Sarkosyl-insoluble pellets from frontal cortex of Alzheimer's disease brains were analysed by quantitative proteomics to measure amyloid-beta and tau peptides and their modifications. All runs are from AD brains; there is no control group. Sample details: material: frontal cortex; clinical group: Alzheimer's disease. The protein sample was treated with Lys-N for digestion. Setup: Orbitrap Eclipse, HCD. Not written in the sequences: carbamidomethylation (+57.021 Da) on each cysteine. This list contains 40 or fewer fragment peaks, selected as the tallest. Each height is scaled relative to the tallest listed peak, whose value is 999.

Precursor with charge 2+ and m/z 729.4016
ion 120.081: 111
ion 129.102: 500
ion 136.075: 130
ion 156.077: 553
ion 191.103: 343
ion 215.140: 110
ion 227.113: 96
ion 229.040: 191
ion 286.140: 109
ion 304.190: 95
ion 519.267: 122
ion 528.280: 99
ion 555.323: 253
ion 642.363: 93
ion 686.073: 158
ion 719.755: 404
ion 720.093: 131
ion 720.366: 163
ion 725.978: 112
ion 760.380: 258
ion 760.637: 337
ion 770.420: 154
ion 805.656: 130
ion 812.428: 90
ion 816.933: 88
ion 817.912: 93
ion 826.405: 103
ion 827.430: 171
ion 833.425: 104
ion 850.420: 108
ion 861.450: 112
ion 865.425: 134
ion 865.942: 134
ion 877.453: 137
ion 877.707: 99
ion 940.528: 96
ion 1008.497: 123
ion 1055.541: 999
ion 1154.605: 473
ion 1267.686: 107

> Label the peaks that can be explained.
191.103 -> y2, 304.190 -> y3, 555.323 -> b5, 642.363 -> b6, 770.420 -> b7, 827.430 -> b8, 940.528 -> b9, 1055.541 -> b10, 528.280 -> b10²⁺, 1154.605 -> b11, 1267.686 -> b12, 519.267 -> b10-H2O²⁺, 286.140 -> int GLD

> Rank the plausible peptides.
KAQQVSQGLDVLTA (confidence 0.99)